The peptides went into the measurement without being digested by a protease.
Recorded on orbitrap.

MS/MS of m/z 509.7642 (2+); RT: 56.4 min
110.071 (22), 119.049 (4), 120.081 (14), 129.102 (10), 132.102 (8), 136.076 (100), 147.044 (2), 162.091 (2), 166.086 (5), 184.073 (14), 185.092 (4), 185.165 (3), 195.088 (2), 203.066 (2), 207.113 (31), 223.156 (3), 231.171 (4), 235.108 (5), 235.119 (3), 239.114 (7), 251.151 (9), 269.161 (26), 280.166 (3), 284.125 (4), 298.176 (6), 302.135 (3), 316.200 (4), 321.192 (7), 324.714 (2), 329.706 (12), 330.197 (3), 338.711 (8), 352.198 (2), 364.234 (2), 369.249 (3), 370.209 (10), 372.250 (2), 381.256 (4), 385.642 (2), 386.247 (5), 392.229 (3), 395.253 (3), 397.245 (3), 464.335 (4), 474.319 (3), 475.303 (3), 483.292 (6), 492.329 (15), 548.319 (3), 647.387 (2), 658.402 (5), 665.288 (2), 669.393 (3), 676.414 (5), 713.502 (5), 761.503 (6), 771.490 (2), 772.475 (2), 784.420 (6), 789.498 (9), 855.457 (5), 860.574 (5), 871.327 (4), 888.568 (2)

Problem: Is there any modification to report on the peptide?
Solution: None.

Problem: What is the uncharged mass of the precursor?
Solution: 1017.514 Da; that is (m/z − 1.00728) times 2.

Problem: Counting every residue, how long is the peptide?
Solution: The peptide has 9 residues.

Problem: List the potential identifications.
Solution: YADSVLTHL - almost certain

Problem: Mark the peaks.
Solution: imm. Y (136.08) | a2 (207.11) | y2 (269.16) | imm. H (110.07) | y3 (370.21) | y2-H2O (251.15) | y1 (132.10) | internal TH (239.11) | y4 (483.29) | y7 (784.42) | b2 (235.11) | y8 (855.46) | internal DSV-H2O (284.13) | internal DSV (302.14) | y6 (669.39) | y3-H2O (352.20) | internal DS (203.07)
Looks chimeric with: KLLHPSLVL/2 at m/z 510.33, with y2 (231.17) | b4 (492.33) | b6 (676.41) | b7 (789.50) | b8 (888.57)